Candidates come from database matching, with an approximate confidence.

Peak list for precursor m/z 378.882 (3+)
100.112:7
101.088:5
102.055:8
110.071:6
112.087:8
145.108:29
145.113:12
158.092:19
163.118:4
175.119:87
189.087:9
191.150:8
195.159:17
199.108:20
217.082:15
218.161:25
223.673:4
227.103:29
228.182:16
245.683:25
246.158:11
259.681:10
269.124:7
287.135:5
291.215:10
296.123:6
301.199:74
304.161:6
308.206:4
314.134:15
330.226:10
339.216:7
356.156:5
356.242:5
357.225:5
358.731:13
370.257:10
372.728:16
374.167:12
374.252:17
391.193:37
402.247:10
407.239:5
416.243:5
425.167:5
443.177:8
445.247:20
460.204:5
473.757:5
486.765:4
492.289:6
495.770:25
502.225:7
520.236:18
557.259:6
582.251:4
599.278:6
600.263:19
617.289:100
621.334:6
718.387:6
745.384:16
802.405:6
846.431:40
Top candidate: (+144.10)-TK(+144.10)PESER
P(correct): 99%
Modifications: an iTRAQ 4-plex tag on the N-terminus and an iTRAQ 4-plex tag on K2; Theoretical neutral mass: 1133.6284 Da; Intensity explained: 59%; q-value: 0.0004; Cleavage: one end was not made by the enzyme
Assigned peaks: {"y1": 175.119, "y2": 304.161, "y3": 391.193, "y4": 520.236, "y5": 617.289, "y6++": 445.247, "b1": 246.158, "b2++": 259.681, "b3++": 308.206, "b4++": 372.728, "b5++": 416.243, "y1-NH3": 158.092, "y2-NH3": 287.135, "y3-NH3": 374.167, "y4-H2O": 502.225, "y5-H2O": 599.278, "y5-NH3": 600.263, "b5-H2O++": 407.239, "a1": 218.161, "int ES-CO": 189.087, "int PE-CO": 199.108, "int ES": 217.082, "int PE": 227.103, "int PES-H2O": 296.123, "int PES": 314.134, "int K(+144.10)P": 370.257, "int PESE": 443.177, "immonium E": 102.055, "immonium R-NH3": 112.087, "intact tag": 145.108}

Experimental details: The sample comes from Mus musculus. Conditions of this sample: material: sperm; itraq mix: Cmtm4 knockout and wild type. The digest was prepared with trypsin. Spectra were acquired on Q Exactive.